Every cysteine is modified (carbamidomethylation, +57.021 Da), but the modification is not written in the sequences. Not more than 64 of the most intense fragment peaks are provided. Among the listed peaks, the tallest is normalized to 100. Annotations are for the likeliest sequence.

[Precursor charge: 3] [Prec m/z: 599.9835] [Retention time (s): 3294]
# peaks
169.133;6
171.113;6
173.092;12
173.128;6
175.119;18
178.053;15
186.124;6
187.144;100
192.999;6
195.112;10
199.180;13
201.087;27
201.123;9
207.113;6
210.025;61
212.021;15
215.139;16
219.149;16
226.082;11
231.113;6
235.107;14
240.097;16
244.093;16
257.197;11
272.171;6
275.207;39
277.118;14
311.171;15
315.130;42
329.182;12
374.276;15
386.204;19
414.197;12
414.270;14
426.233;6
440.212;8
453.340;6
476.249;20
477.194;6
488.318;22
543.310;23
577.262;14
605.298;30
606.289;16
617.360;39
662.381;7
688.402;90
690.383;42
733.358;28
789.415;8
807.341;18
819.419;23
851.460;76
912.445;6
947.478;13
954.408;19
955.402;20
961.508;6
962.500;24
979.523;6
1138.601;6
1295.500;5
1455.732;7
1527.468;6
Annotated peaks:
ion	m/z
y2	275.21
y3	374.28
y4	488.32
y5	617.36
y6	688.40
y7	851.46
y7(2+)	426.23
y8	979.52
b2	215.14
b4	414.27
b5	543.31
b6	690.38
b7	819.42
b8	947.48
y2-H2O	257.20
y8-H2O	961.51
y8-NH3	962.50
a2	187.14
a6	662.38
internal AE-CO	173.09
internal AE	201.09
internal YA-CO	207.11
internal EN-H2O	226.08
internal YA	235.11
internal EN	244.09
internal EF	277.12
internal KAE-H2O	311.17
internal AEN	315.13
internal KAE	329.18
internal AENV	414.20
internal KAEF	476.25
internal AEFE	477.19
Top hit: TLKAEFEQYAENVKK
Confidence in the match: 99%
Alternative assignments: none
Modifications: none
Theoretical neutral mass: 1796.9309 Da
Explained intensity: 64%
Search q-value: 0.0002
Precursor neutral mass: 1796.929 Da
Residues whose order the peaks leave open: T1-L2, K3-A4

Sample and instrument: Conditions of this sample: organism: Carassius carassius. The sample was digested using trypsin. The instrument was Q Exactive.